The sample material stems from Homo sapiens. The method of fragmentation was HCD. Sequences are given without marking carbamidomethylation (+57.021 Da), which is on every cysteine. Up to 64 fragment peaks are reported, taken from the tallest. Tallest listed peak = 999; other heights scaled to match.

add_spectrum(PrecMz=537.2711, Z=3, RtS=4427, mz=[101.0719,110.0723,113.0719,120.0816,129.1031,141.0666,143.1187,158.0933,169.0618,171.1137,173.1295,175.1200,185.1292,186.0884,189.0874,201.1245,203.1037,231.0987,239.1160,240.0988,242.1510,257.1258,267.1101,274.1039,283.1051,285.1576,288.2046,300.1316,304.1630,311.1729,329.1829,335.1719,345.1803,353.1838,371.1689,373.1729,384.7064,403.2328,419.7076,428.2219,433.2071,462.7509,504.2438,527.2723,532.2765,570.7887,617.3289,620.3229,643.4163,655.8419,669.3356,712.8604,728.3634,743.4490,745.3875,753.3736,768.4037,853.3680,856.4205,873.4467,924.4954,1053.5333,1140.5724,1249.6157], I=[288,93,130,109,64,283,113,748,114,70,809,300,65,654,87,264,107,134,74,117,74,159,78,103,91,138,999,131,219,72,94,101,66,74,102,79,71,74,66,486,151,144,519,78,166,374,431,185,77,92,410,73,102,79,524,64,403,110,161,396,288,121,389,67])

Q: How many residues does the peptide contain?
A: Residue count: 15.

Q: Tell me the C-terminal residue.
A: R = arginine.

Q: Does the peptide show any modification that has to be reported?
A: No reportable modification.

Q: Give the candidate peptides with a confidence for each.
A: NANAVSEGVVHEDLR
Conf.: high

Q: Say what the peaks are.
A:
110.0723  immonium H
143.1187  int(AV-CO)
158.0933  a2
169.0618  b2-NH3
171.1137  int(AV)
175.1200  y1
186.0884  b2
239.1160  int(HE-CO)
257.1258  int(ANA)
267.1101  int(HE)
274.1039  int(SEG)
283.1051  b3-NH3
285.1576  int(NAV)
288.2046  y2
300.1316  b3
335.1719  y5(2+)
371.1689  b4
373.1729  int(VSEG)
384.7064  y6(2+)
403.2328  y3
462.7509  y8(2+)
527.2723  y9(2+)
532.2765  y4
570.7887  y10(2+)
620.3229  y11(2+)
655.8419  y12(2+)
669.3356  y5
712.8604  y13(2+)
768.4037  y6
924.4954  y8
1053.5333  y9
1140.5724  y10

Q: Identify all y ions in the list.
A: y1, y2, y3, y4, y5, y6, y8, y9, y10, y11, y12 and y13.

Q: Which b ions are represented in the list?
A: b2, b3 and b4.